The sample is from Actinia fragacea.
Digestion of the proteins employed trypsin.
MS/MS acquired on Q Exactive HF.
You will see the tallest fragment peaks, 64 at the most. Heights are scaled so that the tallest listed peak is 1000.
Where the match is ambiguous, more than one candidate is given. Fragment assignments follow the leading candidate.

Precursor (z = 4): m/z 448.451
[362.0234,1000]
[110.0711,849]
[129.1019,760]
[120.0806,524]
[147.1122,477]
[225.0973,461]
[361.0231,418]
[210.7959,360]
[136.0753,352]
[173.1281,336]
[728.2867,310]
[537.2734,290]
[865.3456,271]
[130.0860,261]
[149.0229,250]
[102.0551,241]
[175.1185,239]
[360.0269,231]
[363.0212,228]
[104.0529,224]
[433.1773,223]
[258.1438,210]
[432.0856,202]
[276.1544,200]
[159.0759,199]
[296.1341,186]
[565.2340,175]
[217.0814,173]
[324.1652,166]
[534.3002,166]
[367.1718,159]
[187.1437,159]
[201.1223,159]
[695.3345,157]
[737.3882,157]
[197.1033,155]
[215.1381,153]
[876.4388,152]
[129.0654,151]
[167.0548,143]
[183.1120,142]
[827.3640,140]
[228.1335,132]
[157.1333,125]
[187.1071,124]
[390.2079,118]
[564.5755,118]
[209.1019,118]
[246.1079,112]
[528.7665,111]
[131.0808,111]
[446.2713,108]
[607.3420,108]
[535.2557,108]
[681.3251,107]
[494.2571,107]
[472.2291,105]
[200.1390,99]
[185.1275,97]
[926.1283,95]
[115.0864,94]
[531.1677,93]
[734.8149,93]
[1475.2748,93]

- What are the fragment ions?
  y1 +K 147.11
y2 +E 276.15
y5 +YC(cam)E 728.29
y6 +H 865.35
y6 2+ 433.18
y14 3+ 564.58
b2 +VS 187.11
b3 +H 324.17
y1-H2O 129.10
y1-NH3 130.09
y2-H2O 258.14
b6-H2O 535.26
int SHA 296.13
int SHAA 367.17
immonium E 102.06
immonium M 104.05
immonium H 110.07
immonium Y 136.08

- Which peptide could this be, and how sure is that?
    VSHAASELMHYC(cam)EEK, 99%

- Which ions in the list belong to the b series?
  b2 and b3.

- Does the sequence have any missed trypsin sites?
  Missed cleavages: none.

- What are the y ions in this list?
  y1, y2, y5, y6 and y14.